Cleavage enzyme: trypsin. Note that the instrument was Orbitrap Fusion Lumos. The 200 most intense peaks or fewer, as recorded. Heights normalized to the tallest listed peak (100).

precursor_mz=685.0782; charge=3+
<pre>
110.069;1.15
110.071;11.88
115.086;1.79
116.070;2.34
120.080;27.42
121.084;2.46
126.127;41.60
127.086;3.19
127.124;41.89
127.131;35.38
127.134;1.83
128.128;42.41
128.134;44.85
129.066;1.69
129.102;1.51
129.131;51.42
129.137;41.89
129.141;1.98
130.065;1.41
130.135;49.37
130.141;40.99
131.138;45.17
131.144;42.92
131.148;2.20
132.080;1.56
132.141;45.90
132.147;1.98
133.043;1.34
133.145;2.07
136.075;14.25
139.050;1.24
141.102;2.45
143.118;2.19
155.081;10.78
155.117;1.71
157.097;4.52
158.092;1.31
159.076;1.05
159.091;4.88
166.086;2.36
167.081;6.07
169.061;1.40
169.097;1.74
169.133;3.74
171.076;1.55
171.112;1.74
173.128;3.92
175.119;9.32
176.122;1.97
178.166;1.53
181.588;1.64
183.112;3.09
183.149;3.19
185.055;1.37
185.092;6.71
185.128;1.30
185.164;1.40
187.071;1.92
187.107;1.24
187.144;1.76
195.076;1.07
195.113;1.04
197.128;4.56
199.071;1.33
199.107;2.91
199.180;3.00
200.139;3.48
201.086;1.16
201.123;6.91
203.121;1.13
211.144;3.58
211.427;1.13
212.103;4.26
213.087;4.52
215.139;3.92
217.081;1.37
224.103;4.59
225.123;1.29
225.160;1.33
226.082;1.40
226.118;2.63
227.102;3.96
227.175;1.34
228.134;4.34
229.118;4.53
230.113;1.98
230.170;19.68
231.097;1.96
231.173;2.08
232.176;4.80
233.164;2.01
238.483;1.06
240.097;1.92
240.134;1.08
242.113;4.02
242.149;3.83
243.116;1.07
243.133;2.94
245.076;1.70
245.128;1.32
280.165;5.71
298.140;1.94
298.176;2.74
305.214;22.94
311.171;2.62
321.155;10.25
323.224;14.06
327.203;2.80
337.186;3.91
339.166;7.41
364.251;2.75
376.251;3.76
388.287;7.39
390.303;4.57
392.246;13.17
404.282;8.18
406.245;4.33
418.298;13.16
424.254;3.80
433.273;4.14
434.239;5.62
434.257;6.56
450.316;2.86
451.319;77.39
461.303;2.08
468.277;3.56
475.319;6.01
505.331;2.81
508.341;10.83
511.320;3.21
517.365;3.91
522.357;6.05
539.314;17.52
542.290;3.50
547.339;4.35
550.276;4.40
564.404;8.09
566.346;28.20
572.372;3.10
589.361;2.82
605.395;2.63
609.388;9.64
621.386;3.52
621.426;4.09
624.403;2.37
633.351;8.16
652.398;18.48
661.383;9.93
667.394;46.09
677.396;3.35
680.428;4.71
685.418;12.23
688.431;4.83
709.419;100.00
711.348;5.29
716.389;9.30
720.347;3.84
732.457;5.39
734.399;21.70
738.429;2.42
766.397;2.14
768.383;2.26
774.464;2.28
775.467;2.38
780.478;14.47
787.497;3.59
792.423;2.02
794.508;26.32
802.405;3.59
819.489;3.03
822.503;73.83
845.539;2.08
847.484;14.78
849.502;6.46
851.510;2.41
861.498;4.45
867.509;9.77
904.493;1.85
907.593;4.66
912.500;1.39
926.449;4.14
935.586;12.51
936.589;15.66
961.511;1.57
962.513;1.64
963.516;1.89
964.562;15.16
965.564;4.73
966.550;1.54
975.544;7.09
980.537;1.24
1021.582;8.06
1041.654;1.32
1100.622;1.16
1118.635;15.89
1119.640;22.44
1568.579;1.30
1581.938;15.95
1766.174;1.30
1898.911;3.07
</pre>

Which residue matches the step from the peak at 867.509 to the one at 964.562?
Delta = 97.053; match: proline (P) (residue mass 97.053).

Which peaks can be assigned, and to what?
451.319  y1 +K[TMTpro]
566.346  y2 +D
667.394  y3 +T
780.478  y4 +L
867.509  y5 +S
434.257  y5^2
964.562  y6 +P
1021.582  y7 +G
1118.635  y8 +P
392.246  b1 +[TMTpro]-S
539.314  b2 +F
652.398  b3 +L
709.419  b4 +G
822.503  b5 +L
935.586  b6 +L
849.502  y5-H2O
1100.622  y8-H2O
364.251  a1
511.320  a2
624.403  a3
794.508  a5
907.593  a6
127.086  internal-PG-CO
143.118  internal-LG-CO
155.081  internal-PG
157.097  internal-PS-CO
167.081  internal-PS-H2O
171.112  internal-LG
173.128  internal-SL-CO
183.112  internal-SL-H2O
183.149  internal-LP-CO
185.092  internal-PS
187.144  internal-LT-CO
197.128  internal-LT-H2O
199.071  internal-TD-H2O
199.180  internal-LL-CO
201.123  internal-SL
211.144  internal-LP
215.139  internal-LT
217.081  internal-TD
224.103  internal-GPS-H2O
227.175  internal-LL
242.113  internal-GPS
280.165  internal-PSL-H2O
298.176  internal-PSL
339.166  internal-PGPS
120.080  immonium F
305.214  cleaved tag
126.127  tag reporter
127.124  tag reporter
127.131  tag reporter
127.134  tag reporter
128.128  tag reporter
128.134  tag reporter
129.131  tag reporter
129.137  tag reporter
129.141  tag reporter
130.135  tag reporter
130.141  tag reporter
131.138  tag reporter
131.144  tag reporter
131.148  tag reporter
132.141  tag reporter
132.147  tag reporter
133.145  tag reporter
121.084  immonium F isotope
243.116  internal-GPS isotope
965.564  y6 isotope

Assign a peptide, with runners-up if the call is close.
[TMTpro]-SFLGLLPGPSLTDK[TMTpro]
Match probability: 0.99

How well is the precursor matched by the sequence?
The error is +0.6 ppm, given a calculated m/z of 685.0778.

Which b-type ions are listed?
b1, b2, b3, b4, b5 and b6.